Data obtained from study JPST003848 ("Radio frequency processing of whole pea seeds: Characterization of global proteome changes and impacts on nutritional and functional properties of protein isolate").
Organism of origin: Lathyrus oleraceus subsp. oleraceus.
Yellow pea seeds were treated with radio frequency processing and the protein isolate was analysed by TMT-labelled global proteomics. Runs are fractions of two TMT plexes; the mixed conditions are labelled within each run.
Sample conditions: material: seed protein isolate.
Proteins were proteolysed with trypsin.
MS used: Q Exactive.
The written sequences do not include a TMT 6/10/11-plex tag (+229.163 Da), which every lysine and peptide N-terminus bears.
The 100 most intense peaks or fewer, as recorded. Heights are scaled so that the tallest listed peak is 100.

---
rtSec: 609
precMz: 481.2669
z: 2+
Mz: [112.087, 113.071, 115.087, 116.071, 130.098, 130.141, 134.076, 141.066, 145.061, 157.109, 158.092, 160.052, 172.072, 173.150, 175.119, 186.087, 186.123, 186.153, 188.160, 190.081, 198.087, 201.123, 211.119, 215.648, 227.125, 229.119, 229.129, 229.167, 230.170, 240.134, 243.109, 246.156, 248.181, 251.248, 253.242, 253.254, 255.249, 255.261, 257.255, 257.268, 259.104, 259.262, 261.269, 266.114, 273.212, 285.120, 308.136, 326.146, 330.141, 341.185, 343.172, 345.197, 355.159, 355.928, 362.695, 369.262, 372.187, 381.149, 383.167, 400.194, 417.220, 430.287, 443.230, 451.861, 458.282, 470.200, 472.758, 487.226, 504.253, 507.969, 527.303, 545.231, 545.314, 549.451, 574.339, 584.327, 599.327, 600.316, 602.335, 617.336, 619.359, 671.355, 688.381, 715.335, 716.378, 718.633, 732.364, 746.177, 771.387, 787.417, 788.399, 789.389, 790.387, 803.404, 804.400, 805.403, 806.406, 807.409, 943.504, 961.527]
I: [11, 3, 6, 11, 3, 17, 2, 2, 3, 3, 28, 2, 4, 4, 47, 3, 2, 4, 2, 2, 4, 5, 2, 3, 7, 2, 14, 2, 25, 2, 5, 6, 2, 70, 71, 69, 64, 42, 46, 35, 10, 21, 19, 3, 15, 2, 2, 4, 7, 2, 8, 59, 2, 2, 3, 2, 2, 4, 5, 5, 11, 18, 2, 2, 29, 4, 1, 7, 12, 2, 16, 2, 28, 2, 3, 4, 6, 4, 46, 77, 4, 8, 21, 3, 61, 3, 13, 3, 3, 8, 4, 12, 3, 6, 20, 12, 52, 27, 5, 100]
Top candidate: DISGNAR 0.99
Mods: only the fixed ones; Intensity explained: 48%; Backbone bonds with an ion: 6 of 6; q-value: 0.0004; Observed mass: 960.519 Da; Order not fixed by the main ion series: none
Annotation:
| m/z | ion |
|---|---|
| 112.087 | Imm-R-NH3 |
| 130.141 | reporter ion |
| 157.109 | y1-H2O |
| 158.092 | y1-NH3 |
| 175.119 | y1 |
| 229.129 | y2-NH3 |
| 230.170 | intact tag |
| 243.109 | int GNA |
| 246.156 | y2 |
| 259.104 | int SGN |
| 330.141 | int SGNA |
| 343.172 | y3-NH3 |
| 345.197 | b1 |
| 372.187 | int ISGN |
| 400.194 | y4-NH3 |
| 417.220 | y4 |
| 430.287 | a2 |
| 458.282 | b2 |
| 472.758 | parent-NH3^2 |
| 487.226 | y5-NH3 |
| 504.253 | y5 |
| 527.303 | b3-H2O |
| 545.314 | b3 |
| 574.339 | a4 |
| 584.327 | b4-H2O |
| 599.327 | y6-H2O |
| 600.316 | y6-NH3 |
| 602.335 | b4 |
| 617.336 | y6 |
| 688.381 | a5 |
| 716.378 | b5 |
| 787.417 | b6 |
| 961.527 | parent |